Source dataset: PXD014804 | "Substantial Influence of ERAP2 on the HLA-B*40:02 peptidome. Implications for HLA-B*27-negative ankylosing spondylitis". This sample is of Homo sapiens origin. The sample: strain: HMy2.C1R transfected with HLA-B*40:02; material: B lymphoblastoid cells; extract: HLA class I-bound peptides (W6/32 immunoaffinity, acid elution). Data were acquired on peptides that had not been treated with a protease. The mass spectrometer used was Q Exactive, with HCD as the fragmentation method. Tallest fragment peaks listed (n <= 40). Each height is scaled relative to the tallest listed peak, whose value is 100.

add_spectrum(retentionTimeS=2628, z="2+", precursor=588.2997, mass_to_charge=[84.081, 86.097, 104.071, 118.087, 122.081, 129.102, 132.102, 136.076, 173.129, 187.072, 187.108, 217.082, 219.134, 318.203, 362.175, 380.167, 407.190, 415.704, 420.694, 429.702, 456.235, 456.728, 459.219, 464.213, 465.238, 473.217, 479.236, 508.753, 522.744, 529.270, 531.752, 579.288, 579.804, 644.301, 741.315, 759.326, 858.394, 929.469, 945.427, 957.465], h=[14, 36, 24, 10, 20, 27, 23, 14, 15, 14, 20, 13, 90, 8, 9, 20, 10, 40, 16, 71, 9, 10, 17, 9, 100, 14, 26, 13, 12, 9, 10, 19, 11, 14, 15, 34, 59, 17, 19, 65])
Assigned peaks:
m/z 132.102: y_1
m/z 219.134: y_2
m/z 318.203: y_3
m/z 529.270: b_4
m/z 644.301: b_5
m/z 759.326: b_6
m/z 380.167: b_6^2
m/z 858.394: b_7
m/z 429.702: b_7^2
m/z 957.465: b_8
m/z 479.236: b_8^2
m/z 741.315: b_6-18
m/z 420.694: b_7-18^2
m/z 929.469: a_8
m/z 579.288: parent-18^2
m/z 187.108: int. VS
m/z 84.081: imm K-17
m/z 86.097: imm L/I
Peptide candidates:
#1 REKDDDVVSL - high
Mods: none
Share of listed intensity explained: 57%
From protein: Neuroepithelial cell-transforming gene 1 protein (NET1, Q7Z628)
Location: 70-79
Organism: Homo sapiens
Residues whose order the peaks leave open: R1-D4